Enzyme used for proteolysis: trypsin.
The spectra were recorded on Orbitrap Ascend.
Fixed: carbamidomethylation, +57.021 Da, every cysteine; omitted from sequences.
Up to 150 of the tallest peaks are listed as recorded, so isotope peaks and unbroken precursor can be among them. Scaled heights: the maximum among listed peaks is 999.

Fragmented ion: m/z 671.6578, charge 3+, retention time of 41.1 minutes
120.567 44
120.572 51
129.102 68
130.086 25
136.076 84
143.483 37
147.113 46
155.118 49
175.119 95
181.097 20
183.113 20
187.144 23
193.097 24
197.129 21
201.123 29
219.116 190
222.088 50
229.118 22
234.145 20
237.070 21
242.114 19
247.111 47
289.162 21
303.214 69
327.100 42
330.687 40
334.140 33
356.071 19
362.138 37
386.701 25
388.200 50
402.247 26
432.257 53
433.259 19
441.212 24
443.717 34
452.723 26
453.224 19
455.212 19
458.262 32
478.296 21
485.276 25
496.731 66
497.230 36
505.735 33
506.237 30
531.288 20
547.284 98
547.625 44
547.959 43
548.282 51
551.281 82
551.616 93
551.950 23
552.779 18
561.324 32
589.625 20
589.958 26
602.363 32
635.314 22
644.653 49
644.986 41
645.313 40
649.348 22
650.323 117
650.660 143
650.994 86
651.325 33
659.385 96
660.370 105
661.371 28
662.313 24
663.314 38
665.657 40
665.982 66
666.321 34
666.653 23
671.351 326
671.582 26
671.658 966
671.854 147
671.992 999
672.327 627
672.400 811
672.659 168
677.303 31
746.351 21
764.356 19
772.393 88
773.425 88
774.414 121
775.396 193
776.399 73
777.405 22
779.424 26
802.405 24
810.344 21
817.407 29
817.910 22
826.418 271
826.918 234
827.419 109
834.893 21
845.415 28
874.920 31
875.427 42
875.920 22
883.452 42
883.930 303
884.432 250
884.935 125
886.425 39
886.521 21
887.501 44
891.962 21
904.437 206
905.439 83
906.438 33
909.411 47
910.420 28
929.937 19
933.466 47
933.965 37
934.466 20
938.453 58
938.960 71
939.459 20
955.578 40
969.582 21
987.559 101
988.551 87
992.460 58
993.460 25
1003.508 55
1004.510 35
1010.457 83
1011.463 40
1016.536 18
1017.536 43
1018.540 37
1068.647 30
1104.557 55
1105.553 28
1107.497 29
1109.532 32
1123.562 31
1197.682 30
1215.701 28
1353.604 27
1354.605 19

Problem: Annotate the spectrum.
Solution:
ion	m/z
precursor+++ iso1	671.992
precursor+++	671.658
precursor+++ iso2	672.327
y14++	883.930
y13++	826.418
y14++ iso1	884.432
y13++ iso1	826.918
y7	904.437
y6	775.396
a2	219.116
precursor+++ iso3	672.659
precursor-CH4SO+++ iso1	650.660
y14++ iso2	884.935
precursor-CH4SO+++	650.323
y13++ iso2	827.419
y5	660.370
y4	547.284
y1	175.119
y13+++ iso1	551.616
precursor-CH4SO+++ iso2	650.994
immonium Y	136.076
b8	1010.457
y7 iso1	905.439
y13+++	551.281
y6 iso1	776.399
y2	303.214
b8-H2O++	496.731
precursor-NH3+++	665.982
b8-H2O	992.460
y8	1003.508
y9	1104.557
y3	432.257
internal YREV	548.282
y6++	388.200
b2	247.111
y15++	933.466
b7	909.411
y14-NH3++	875.427
precursor-H2O+++	665.657
b8 iso1	1011.463
y5++	330.687
y7-H2O	886.425
y15++ iso1	933.965
b3	362.138
b8-H2O++ iso1	497.230
y8 iso1	1004.510
precursor-NH3+++ iso1	666.321
y7-H2O++	443.717
a3	334.140
precursor-CH4SO+++ iso3	651.325
b8++	505.735
y7 iso2	906.438
b9	1109.532
y14-H2O++	874.920
b11++	677.303
b8++ iso1	506.237
internal VT	201.123
y13-H2O++	817.407
y9 iso1	1105.553
b7 iso1	910.420
y5 iso1	661.371
b7-CH4SO	845.415
b11	1353.604
y14+++ iso1	589.958
y7++	452.723
b8-H2O iso1	993.460
y13+++ iso2	551.950
precursor-NH3+++ iso2	666.653
y6 iso2	777.405
internal EV	229.118
y13-H2O++ iso1	817.910
b6	810.344
b6-CH4SO	746.351
y14+++	589.625
y15++ iso2	934.466
b2-CH4SO	183.113
b7++	455.212
y7++ iso1	453.224
y3 iso1	433.259
b11 iso1	1354.605
y9++	552.779

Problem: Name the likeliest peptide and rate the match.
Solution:
#1 M[+15.9949]VN[+0.9840]YREVTVEDLDEKR | near certain, 99%